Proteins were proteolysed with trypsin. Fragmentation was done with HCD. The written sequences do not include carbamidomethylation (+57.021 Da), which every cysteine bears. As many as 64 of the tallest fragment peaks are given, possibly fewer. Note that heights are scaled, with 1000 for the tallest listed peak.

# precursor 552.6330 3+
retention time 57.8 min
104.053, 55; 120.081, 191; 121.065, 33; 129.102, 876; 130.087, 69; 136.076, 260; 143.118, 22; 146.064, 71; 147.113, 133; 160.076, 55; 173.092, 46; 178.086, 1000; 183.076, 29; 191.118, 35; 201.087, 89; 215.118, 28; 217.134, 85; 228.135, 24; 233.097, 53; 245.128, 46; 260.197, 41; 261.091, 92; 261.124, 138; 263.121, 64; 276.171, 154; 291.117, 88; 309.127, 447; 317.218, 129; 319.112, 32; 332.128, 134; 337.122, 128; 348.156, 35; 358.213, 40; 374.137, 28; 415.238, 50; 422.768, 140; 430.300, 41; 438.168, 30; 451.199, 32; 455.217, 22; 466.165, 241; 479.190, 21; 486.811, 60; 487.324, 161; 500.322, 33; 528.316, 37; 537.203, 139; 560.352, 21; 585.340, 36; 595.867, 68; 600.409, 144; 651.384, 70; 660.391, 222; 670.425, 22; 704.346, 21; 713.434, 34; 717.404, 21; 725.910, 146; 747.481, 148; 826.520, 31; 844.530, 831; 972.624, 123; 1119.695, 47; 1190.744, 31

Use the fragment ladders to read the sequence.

The neutral mass of the precursor (m/z 552.6330, 3+) is 1654.877 Da.

y series, read from the C-terminus, beginning at water plus a proton (19.018):
y1 147.113: +128.095 = K
y2 260.197: +113.084 = L/I
y3 317.218: +57.021 = G
y4 430.300: +113.082 = L/I
y5 487.324: +57.024 = G
y6 600.409: +113.085 = L/I
y7 747.481: +147.072 = F
y8 844.530: +97.049 = P
y9 972.624: +128.094 = K
y10 1119.695: +147.071 = F
Difference between MH+ and the last y ion: 536.19 = a stretch of undetermined residues

b series, read from the N-terminus, beginning at a proton (1.007):
b? 337.122: +336.115 = a stretch of undetermined residues
b? 466.165: +129.043 = E
b? 537.203: +71.038 = A

Putting the steps together: <336.115>EAFKPFLGLGLK. This is not a full sequence. Each L may be isoleucine.

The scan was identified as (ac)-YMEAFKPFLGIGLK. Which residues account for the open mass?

Gap 336.115 -> (ac)-YM (336.114)
Whole peptide: calculated 1654.879 Da, measured 1654.877.

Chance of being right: 99%
Matched peaks:
104.053: M immonium
120.081: F immonium
129.102: y_1-H2O
130.087: y_1-NH3
136.076: Y immonium
147.113: y_1
173.092: internal EA-CO
178.086: a_1
183.076: internal EA-H2O
201.087: internal EA
217.134: internal PF-CO
228.135: internal GIG
233.097: internal ME-CO
245.128: internal PF
260.197: y_2
261.091: internal ME
276.171: internal FK
309.127: a_2
317.218: y_3
319.112: b_2-H2O
332.128: internal MEA
337.122: b_2
348.156: internal EAF
358.213: internal PFL
422.768: y_8++
430.300: y_4
438.168: a_3
455.217: b_7++
466.165: b_3
486.811: y_9++
487.324: y_5
528.316: internal PFLGI
537.203: b_4
560.352: y_10++
585.340: internal PFLGIG
595.867: y_11++
600.409: y_6
651.384: y_12-H2O++
660.391: y_12++
717.404: y_13-NH3++
725.910: y_13++
747.481: y_7
844.530: y_8
972.624: y_9
1119.695: y_10